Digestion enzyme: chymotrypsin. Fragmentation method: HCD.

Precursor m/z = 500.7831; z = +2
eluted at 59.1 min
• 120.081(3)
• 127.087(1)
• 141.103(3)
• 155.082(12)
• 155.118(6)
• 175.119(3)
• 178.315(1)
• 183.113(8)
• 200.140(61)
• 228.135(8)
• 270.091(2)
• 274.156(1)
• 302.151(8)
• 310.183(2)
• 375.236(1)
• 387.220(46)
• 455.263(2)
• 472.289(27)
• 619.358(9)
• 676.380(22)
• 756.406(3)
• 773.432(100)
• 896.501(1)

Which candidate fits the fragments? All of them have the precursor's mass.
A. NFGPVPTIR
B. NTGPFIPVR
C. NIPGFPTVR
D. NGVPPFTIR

Select C (NIPGFPTVR). b and y ions matched in the spectrum: 1 for A, 1 for B, 9 for C and 1 for D.

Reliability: 99%
Ions assigned: 175.119 y1, 375.236 y3, 472.289 y4, 619.358 y5, 310.183 y5 2+, 676.380 y6, 773.432 y7, 387.220 y7 2+, 228.135 b2, 455.263 y4-NH3, 756.406 y7-NH3, 200.140 a2, 127.087 int PG-CO, 155.082 int PG, 302.151 int PGF, 120.081 imm(F)